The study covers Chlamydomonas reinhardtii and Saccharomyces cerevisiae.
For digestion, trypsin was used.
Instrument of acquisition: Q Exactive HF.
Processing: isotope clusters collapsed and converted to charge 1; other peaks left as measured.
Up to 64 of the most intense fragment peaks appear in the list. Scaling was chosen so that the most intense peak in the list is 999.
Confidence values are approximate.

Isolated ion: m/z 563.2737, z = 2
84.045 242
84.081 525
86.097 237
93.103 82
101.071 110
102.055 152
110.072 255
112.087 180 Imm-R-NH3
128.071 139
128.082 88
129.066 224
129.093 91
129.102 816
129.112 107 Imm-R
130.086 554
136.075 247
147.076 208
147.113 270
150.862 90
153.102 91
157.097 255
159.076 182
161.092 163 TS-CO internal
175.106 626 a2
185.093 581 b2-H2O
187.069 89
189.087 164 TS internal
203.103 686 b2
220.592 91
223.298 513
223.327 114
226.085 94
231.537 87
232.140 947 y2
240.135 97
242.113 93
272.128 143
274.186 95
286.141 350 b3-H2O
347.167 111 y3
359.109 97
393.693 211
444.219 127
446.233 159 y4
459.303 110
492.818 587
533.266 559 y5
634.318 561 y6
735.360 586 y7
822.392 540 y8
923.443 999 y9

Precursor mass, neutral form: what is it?
1124.533 Da, i.e. (m/z − 1.00728) × 2.

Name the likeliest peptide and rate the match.
#1 TTTSTTSVDGR: firm, 99%

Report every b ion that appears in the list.
b2.